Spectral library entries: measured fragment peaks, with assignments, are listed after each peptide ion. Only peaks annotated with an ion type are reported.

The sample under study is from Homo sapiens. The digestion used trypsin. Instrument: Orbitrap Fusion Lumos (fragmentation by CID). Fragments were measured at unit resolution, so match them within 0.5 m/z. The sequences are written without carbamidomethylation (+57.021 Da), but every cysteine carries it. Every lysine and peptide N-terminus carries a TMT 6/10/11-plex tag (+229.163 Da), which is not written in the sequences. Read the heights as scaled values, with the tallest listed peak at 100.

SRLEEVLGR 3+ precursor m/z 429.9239
317.30 (100.0) = b1
345.25 (36.9) = y3
358.35 (33.0) = b4^2
444.36 (20.0) = y4
529.08 (35.3) = b7^2
557.57 (38.2) = b8^2
573.36 (20.5) = y5
Conf.: confident

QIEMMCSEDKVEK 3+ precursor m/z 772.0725
376.39 (24.9) = y1
481.36 (100.0) = y4^2
538.93 (32.8) = y5^2
600.40 (22.7) = b3
731.27 (22.4) = b4
766.24 (38.2) = precursor-H2O^3
856.27 (25.8) = b10^2
858.21 (50.2) = y10^2
922.69 (42.1) = y11^2
979.15 (72.1) = y12^2
1353.50 (44.9) = b9
1354.55 (37.4) = b9 13C
Conf.: confident

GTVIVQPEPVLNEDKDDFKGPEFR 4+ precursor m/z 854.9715
322.22 (8.1) = y2
487.38 (14.7) = b3
555.56 (46.4) = y7^2
600.43 (48.4) = b4
601.43 (17.4) = b4 13C
613.00 (30.5) = y8^2
699.49 (24.7) = b5
700.43 (12.7) = b5 13C
789.24 (90.0) = y16^3
827.58 (51.5) = b6
828.55 (30.9) = b6 13C
1053.59 (14.3) = b8
1054.64 (10.2) = b8 13C
1081.96 (10.8) = b23^3
1084.80 (11.2) = y14^2
1097.47 (18.1) = b16^2
1109.69 (7.1) = y7
1154.94 (26.5) = b17^2
1182.97 (100.0) = y16^2
1296.04 (73.8) = y18^2
Conf.: confident

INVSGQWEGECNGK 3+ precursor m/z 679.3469
354.24 (40.3) = y4^2
376.28 (24.8) = y1
433.31 (81.7) = y2
447.25 (25.1) = y6^2
508.06 (46.9) = b7^2
511.98 (42.0) = y7^2
547.37 (69.7) = y3
556.45 (37.6) = b3
563.56 (22.7) = b8-H2O^2
572.40 (100.0) = b8^2
600.95 (35.7) = b9^2
604.85 (28.3) = y8^2
643.56 (61.3) = b4
656.47 (17.9) = b10-H2O^2
665.38 (93.8) = b10^2
673.41 (32.7) = precursor-H2O^3
690.39 (30.4) = y4-NH3
700.38 (18.1) = b5
707.40 (67.7) = y4
708.39 (17.9) = y4 13C
745.36 (30.9) = b11^2
828.50 (93.5) = b6
829.48 (18.9) = b6 13C
830.92 (39.9) = b13^2
893.43 (55.0) = y6
1014.59 (53.5) = b7
1022.51 (19.9) = y7
1143.62 (57.8) = b8
1144.68 (26.7) = b8 13C
1200.67 (21.5) = b9
1329.60 (30.2) = b10
Conf.: confident

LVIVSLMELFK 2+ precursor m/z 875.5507
315.31 (11.0) = a1
343.28 (30.5) = b1
376.31 (25.0) = y1
414.39 (6.4) = a2
442.37 (55.2) = b2
523.39 (38.3) = y2
527.47 (5.5) = a3
555.47 (63.9) = b3
626.56 (4.8) = a4
636.49 (35.4) = y3
654.52 (62.8) = b4
723.54 (9.8) = b5-H2O
741.60 (32.5) = b5
765.54 (36.2) = y4
836.68 (33.1) = b6-H2O
854.68 (25.0) = b6
866.58 (23.7) = precursor-H2O^2
896.58 (54.5) = y5
985.67 (30.4) = b7
1009.63 (31.9) = y6
1096.66 (100.0) = y7
1097.66 (10.7) = y7 13C
1114.71 (51.5) = b8
1115.69 (6.0) = b8 13C
1195.73 (80.5) = y8
1196.67 (10.7) = y8 13C
1227.78 (37.5) = b9
1228.74 (5.2) = b9 13C
1308.78 (73.5) = y9
1309.72 (9.2) = y9 13C
1374.80 (16.8) = b10
1407.84 (54.0) = y10
1408.85 (7.7) = y10 13C
Conf.: confident